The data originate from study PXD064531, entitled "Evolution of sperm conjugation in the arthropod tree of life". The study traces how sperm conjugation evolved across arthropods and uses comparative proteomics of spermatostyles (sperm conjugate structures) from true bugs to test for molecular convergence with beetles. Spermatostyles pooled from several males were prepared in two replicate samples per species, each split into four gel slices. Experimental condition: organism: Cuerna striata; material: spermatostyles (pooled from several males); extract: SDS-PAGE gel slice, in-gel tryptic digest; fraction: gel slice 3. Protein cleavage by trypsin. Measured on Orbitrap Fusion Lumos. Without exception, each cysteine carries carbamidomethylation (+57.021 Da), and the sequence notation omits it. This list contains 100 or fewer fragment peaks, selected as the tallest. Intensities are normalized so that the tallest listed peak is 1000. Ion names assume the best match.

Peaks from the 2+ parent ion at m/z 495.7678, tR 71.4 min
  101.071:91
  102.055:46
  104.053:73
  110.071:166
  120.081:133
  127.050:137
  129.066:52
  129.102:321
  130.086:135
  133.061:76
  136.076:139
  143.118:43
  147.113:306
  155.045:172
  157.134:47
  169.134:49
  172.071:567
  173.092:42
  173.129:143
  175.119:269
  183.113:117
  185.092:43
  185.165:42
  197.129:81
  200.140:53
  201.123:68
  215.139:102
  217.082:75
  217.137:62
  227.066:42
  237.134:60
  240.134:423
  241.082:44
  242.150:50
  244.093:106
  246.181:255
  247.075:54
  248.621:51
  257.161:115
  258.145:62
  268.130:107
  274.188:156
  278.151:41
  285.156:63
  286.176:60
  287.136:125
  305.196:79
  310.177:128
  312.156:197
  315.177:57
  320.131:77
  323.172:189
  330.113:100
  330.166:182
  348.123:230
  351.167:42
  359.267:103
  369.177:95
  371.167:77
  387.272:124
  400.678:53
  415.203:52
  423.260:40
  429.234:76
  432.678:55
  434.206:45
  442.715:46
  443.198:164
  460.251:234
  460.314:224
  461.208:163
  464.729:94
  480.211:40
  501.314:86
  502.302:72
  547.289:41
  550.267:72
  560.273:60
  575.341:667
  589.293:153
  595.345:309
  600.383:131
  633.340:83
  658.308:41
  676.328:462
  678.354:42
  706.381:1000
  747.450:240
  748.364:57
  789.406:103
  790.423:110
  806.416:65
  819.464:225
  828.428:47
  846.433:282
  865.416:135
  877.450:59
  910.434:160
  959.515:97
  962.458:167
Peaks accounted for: y_1 +K 147.113 | y_2 +V 246.181 | y_3 +L 359.267 | y_4 +T 460.314 | y_5 +D 575.341 | y_6 +M 706.381 | y_7 +I 819.464 | b_2 +GN 172.071 | b_3 +I 285.156 | y_1-H2O 129.102 | y_1-NH3 130.086 | b_2-NH3 155.045 | b_3-NH3 268.130 | a_3 257.161 | internal DTL-H2O 312.156 | internal MDT-H2O 330.113 | internal DTL 330.166 | internal MDT 348.123 | internal DTLV 429.234 | internal IMDT 461.208 | immonium M 104.053
Putative peptide: GNIMDTLVK
Probability: 0.99
Modifications: none
Molecular formula: C42H75N11O14S
Precursor mass error: -0.5 ppm
Bond coverage: 7 of 8
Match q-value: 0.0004
Source protein: Inositol oxygenase (g.14520, A0A1B6FK02)
Residues: 2-10
Residues whose order the peaks leave open: G1-N2
Looks chimeric with: GALTGQLGLSEGEVR, charge 3, m/z 496.27; its peaks: b_2 129.066 | y_1 175.119 | b_3 242.150 | y_2 274.188 | y_4 460.251 | y_5 589.293 | y_6 676.328 | y_7 789.406 | y_8 846.433 | y_9 959.515